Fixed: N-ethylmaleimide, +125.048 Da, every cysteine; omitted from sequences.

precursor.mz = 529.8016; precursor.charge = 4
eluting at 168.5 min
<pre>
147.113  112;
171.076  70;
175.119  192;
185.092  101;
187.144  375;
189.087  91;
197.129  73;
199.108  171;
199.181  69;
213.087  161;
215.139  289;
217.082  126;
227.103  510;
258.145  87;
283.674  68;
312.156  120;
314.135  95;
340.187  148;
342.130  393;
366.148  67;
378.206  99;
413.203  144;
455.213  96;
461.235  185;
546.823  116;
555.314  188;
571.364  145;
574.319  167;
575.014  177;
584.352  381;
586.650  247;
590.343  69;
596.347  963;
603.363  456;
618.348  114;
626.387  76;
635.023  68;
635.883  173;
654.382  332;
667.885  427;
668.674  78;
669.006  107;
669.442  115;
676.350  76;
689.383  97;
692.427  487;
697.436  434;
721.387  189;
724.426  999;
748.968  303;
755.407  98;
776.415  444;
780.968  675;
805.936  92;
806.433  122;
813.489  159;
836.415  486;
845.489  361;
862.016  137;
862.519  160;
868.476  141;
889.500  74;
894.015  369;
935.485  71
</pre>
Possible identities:
  ITDPEILELRYPM[+15.9949]ILKR | very high, 99%
Modified residues: oxidation on M13; Formula: C96H162N24O27S; Calculated mass: 2115.1762 Da; Precursor error: +0.5 ppm; Explained intensity: 54%; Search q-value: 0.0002; Residues whose order the peaks leave open: I1-T2, R10-K16
Matched peaks: 175.12 (y1); 187.14 (a2); 197.13 (b2-H2O); 215.14 (b2); 312.16 (b3-H2O); 314.14 (internal TDP); 340.19 (internal PEI); 342.13 (internal DPE); 455.21 (internal DPEI); 546.82 (y8++); 571.36 (y9-CH4SO++); 596.35 (y14+++); 603.36 (y9++); 635.88 (y10-CH4SO++); 667.89 (y10++); 692.43 (y11-CH4SO++); 724.43 (y11++); 748.97 (y12-CH4SO++); 780.97 (y12++); 813.49 (y13-CH4SO++); 845.49 (y13++); 862.02 (y14-CH4SO++); 862.52 (y14-CH4SO++ isotope); 894.02 (y14++)
Probable second peptide in the scan: KLPTDVVDFINAEK (3+), giving 147.11 (y1); 461.24 (y4); 555.31 (b5); 574.32 (y5); 654.38 (b6); 721.39 (y6); 836.42 (y7); 868.48 (b8); 935.49 (y8)

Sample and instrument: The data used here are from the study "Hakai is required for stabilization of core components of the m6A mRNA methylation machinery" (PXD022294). Taxon: Drosophila melanogaster. The protease here was trypsin. Peptides were fragmented with HCD and the spectra were recorded on Q Exactive Plus.